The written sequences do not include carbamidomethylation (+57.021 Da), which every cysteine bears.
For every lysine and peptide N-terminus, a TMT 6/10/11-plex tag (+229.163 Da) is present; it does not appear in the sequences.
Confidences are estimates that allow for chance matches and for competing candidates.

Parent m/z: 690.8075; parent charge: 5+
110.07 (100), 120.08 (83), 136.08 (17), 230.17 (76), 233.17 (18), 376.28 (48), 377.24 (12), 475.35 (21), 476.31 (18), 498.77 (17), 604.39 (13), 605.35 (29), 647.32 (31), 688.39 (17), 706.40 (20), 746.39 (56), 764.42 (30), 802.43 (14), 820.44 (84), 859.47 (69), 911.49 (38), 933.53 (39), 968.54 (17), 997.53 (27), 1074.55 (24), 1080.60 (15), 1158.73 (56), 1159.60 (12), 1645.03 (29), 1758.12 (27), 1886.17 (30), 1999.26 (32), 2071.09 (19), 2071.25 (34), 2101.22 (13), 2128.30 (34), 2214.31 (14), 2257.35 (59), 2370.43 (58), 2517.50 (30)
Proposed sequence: FVETNLFLEEIQIKEPAEKQK (confidence 99%)
PTMs: only the fixed ones; Formula: C148[13C]16H265N31[15N]4O44; Share of listed intensity explained: 59%; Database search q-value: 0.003; Protein: N-terminal kinase-like protein (SCYL1, Q96KG9); Residues: 272-292; Taxon: Homo sapiens; Measured neutral mass: 3449.001 Da
Fragment matches:
- imm F, 120.08
- cleaved tag, 230.17
- y1, 376.28
- b1, 377.24
- b2, 476.31
- b3, 605.35
- b4-18, 688.39
- b4, 706.40
- b5-18, 802.43
- b5, 820.44
- b6, 933.53
- b7, 1080.60
- y6, 1158.73
- y8, 1645.03
- y9, 1758.12
- y10, 1886.17
- y11, 1999.26
- y12, 2128.30
- y13, 2257.35
- y14, 2370.43
- y15, 2517.50

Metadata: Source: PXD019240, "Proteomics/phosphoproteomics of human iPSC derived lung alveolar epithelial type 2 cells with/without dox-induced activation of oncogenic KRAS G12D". Sample organism: Homo sapiens. The sample: strain: iPSC line with NKX2-1 GFP and SFTPC tdTomato reporters; material: iPSC-derived alveolar epithelial type 2 cells; genotype: doxycycline-inducible KRAS G12D in AAVS1; extract: whole proteome; tmt mix: doxycycline vs vehicle. The sample was digested using trypsin. The experiment used Q Exactive HF-X as its mass spectrometer. Fragment m/z values are singly charged equivalents where a charge could be assigned, and as recorded otherwise.